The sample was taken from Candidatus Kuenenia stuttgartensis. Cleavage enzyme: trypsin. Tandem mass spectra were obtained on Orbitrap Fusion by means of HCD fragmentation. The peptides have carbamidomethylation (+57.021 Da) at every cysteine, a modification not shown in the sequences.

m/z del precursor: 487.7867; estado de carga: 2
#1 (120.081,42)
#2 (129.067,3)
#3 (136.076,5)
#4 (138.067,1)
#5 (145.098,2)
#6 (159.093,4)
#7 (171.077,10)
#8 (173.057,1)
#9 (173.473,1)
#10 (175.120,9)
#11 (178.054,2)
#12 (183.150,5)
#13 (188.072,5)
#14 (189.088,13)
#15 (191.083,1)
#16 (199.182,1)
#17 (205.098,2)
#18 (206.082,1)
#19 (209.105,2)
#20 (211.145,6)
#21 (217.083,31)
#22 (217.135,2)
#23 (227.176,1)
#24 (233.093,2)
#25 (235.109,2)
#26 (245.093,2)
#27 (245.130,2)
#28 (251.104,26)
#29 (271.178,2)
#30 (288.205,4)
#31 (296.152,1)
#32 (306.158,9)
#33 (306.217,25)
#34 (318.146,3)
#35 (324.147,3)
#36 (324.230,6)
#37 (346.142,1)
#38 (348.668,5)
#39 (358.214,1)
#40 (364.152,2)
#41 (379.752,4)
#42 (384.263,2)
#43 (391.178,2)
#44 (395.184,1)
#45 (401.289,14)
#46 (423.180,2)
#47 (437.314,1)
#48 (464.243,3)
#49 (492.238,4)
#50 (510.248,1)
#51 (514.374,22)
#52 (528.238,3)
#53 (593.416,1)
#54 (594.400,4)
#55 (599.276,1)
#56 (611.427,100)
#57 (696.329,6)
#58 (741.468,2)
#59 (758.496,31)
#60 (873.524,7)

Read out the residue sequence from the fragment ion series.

The precursor's neutral mass is 973.559 Da, given m/z 487.7867 and charge 2+.

y ladder, read from the C-terminal end, beginning with water plus a proton (19.018):
y1 175.120: +156.102 = R
y2 288.205: +113.085 = L/I
y3 401.289: +113.084 = L/I
y4 514.374: +113.085 = L/I
y5 611.427: +97.053 = P
y6 758.496: +147.069 = F
y7 873.524: +115.028 = D
The whole peptide (MH+) lies 101.04 above the last y ion, matching T

b ions read from the N-terminal end; the starting point is a proton (1.007):
b2 217.083: +216.076 = a mass that would fit D + T, or E + S
b3 364.152: +147.069 = F

The matched peptide is TDFPLLIR, calculated mass 973.560 Da. The ladders do not distinguish L from I.

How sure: 99%
Ions assigned: 120.081 -> imm. F, 175.120 -> y1, 183.150 -> internal PL-CO, 189.088 -> a2, 199.182 -> internal LL-CO, 211.145 -> internal PL, 217.083 -> b2, 217.135 -> internal FP-CO, 227.176 -> internal LL, 245.130 -> internal FP, 271.178 -> y2-NH3, 288.205 -> y2, 306.217 -> y5^2, 324.230 -> internal PLL, 346.142 -> b3-H2O, 358.214 -> internal FPL, 364.152 -> b3, 379.752 -> y6^2, 384.263 -> y3-NH3, 401.289 -> y3, 437.314 -> internal PLLI, 514.374 -> y4, 594.400 -> y5-NH3, 611.427 -> y5, 741.468 -> y6-NH3, 758.496 -> y6, 873.524 -> y7